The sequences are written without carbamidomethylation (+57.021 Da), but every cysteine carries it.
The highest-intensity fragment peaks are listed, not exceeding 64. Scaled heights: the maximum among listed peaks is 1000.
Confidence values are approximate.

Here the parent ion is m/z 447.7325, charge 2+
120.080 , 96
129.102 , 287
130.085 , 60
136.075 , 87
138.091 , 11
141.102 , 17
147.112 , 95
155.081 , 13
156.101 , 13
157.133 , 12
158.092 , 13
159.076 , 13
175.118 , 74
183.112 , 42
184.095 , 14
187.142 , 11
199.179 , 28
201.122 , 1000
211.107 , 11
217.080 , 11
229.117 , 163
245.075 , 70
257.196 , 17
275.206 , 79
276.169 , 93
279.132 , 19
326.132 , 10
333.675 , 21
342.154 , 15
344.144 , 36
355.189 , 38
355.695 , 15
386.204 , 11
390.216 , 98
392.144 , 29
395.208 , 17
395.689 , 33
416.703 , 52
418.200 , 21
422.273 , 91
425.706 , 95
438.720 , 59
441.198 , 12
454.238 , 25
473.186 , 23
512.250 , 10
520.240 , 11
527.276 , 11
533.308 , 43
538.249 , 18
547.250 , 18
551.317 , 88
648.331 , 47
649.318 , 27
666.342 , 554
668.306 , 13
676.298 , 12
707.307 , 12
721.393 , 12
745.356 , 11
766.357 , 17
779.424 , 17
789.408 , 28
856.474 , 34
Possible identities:
  DLDEFKK 0.80
  DIDEFKK 0.20
I/L variants: identical fragment masses.
Explained peaks (first sequence): a2 = 201.12, y5 = 666.34, y1-H2O = 129.10, b2 = 229.12, y6++ = 390.22, immonium F = 120.08, y1 = 147.11, int(FK) = 276.17, y3 = 422.27, y4 = 551.32, y2 = 275.21, int(DE) = 245.08, y1-NH3 = 130.09, precursor-H2O++ = 438.72, y5-H2O = 648.33, y4-H2O = 533.31, b3 = 344.14, int(DEF) = 392.14, y5-NH3 = 649.32, b4 = 473.19, y5++ = 333.68, y2-H2O = 257.20, y6 = 779.42, int(DE-CO) = 217.08, b2-H2O = 211.11, int(DEFK) = 520.24, b3-H2O = 326.13

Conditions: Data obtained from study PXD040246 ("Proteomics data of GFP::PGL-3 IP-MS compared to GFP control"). Biological source: Caenorhabditis elegans. Conditions of this sample: material: embryos; treatment: heat stress (26 °C); extract: GFP-Trap immunoprecipitation. Digestion protease: trypsin. Instrument and fragmentation method: Orbitrap Exploris 480, HCD.